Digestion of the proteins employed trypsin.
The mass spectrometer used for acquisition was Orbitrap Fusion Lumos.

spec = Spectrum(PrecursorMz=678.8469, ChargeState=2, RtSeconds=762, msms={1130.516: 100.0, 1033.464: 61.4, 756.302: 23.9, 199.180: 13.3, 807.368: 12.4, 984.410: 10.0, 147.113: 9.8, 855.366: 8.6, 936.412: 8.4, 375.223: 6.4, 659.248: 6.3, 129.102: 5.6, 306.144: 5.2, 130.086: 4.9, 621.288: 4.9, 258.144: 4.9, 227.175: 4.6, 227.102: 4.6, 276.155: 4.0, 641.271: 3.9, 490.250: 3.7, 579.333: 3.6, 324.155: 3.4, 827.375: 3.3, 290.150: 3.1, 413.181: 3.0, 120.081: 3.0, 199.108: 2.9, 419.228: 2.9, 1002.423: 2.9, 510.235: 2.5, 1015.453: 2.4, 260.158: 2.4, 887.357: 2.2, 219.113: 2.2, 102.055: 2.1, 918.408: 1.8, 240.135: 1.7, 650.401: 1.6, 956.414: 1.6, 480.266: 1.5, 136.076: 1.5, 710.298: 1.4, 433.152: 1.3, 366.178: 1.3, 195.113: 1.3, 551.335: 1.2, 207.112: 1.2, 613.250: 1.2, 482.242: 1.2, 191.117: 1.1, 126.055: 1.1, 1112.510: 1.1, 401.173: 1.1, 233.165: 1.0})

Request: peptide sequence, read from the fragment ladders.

The precursor at m/z 678.8469 with charge 2+ has a neutral mass of 1355.679 Da.

Series: y; read from: C-terminus; start: water plus a proton (19.018):
y1 147.113: +128.095 = K
y2 276.155: +129.042 = E
y3 375.223: +99.068 = V
y4 490.250: +115.027 = D
y5 621.288: +131.038 = M
y6 807.368: +186.080 = W
y7 936.412: +129.044 = E
y8 1033.464: +97.052 = P
y9 1130.516: +97.052 = P
Delta mass, final y ion to intact peptide (MH+): 226.17 = tentatively L/I + L/I

These singly charged ions give only part of the sequence: [gap 226.17]PPEWMDVEK.

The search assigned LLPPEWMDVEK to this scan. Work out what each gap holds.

226.17: LL, 226.168 by calculation
The whole peptide comes to 1355.680 Da, against 1355.679 measured.

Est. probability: 99%
Fragment assignments: 147.113 y1, 276.155 y2, 375.223 y3, 490.250 y4, 621.288 y5, 807.368 y6, 936.412 y7, 1033.464 y8, 1130.516 y9, 227.175 b2, 129.102 y1-H2O, 130.086 y1-NH3, 258.144 y2-H2O, 918.408 y7-H2O, 1015.453 y8-H2O, 1112.510 y9-H2O, 199.180 a2, 195.113 internal PP, 199.108 internal PE-CO, 227.102 internal PE, 306.144 internal PPE-H2O, 324.155 internal PPE, 413.181 internal PEW, 433.152 internal WMD, 510.235 internal PPEW, 641.271 internal PPEWM, 659.248 internal PEWMD, 756.302 internal PPEWMD, 102.055 immonium E